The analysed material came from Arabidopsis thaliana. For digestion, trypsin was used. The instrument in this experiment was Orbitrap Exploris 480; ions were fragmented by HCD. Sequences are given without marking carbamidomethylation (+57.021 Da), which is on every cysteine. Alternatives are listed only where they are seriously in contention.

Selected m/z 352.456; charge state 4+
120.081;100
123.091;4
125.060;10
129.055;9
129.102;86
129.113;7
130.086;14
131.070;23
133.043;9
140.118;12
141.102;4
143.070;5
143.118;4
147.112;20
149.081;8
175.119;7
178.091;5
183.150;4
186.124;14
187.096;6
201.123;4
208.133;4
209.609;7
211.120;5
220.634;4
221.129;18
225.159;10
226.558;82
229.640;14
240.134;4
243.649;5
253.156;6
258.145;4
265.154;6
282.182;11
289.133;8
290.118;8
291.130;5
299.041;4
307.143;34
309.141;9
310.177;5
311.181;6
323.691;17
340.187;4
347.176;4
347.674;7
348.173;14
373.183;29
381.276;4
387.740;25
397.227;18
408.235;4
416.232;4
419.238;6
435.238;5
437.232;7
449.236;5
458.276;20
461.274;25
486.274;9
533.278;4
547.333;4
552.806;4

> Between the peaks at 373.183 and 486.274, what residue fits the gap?
A residue mass of 113.084, that of leucine or isoleucine (L/I), matches the observed gap of 113.091.

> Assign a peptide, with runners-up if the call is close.
TRDLFARPFRK (prob. 99%)

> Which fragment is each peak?
y1+ 147.112
y4+ 547.333
y6++ 387.740
y7++ 461.274
b3+ 373.183
b3++ 187.096
b4+ 486.274
b9++ 552.806
y1-H2O+ 129.102
y1-NH3+ 130.086
b3-H2O++ 178.091
Imm-F 120.081
Imm-R 129.113

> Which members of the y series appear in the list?
y1, y4, y6 and y7.

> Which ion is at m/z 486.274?
mz=486.274; ion=b4+; description=the first 4 residues (TRDL), charge 1+

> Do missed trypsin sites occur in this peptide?
Cleavage did not occur after R2 and R10; the total is 2.